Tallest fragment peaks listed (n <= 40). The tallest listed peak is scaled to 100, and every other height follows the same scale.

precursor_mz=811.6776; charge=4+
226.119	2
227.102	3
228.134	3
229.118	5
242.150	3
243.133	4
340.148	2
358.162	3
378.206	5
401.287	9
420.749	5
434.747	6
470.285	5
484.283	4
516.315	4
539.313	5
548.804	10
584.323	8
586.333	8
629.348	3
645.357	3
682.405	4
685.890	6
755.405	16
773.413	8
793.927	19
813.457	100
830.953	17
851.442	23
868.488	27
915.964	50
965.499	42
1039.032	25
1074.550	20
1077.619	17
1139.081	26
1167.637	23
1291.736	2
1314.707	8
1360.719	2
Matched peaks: y_15++ = 915.964; y_16++ = 965.499; b_7+ = 868.488; y_19++ = 1139.081; y_17++ = 1039.032; b_10+ = 1167.637; y_14++ = 851.442; y_18++ = 1074.550; y_13++ = 793.927; b_6+ = 755.405; b_9++ = 548.804; y_3+ = 401.287; b_11+ = 1314.707; y_6+ = 773.413; b_10++ = 584.323; y_11++ = 685.890; b_7++ = 434.747; internal VE = 229.118; b_6++ = 378.206; b_2+ = 243.133; y_4+ = 516.315; b_8++ = 484.283; y_5+ = 645.357; y_10++ = 629.348; internal LN = 228.134; internal EDL = 358.162; internal LQ = 242.150; internal EDL-H2O = 340.148
Best hit: IEERLNLVEAFVEDSELRQSLQEDLLR (99%)
Error: +0.9 ppm | Matched intensity: 68% | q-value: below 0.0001 | Protein: DNA mismatch repair protein Msh2 (Msh2, P43247) | Residues: 356-382 | Organism: Mus musculus | Observed mass: 3242.681 Da | Order not shown by the fragments: I1-E2, E3-N6, S15-E16, R18-L21, L25-R27

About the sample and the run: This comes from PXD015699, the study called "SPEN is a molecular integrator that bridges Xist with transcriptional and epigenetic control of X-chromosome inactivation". Sample source (organism): Mus musculus. The peptides come from proteins digested with trypsin. Mass spectrometer: Q Exactive HF-X. Fragmentation method: HCD.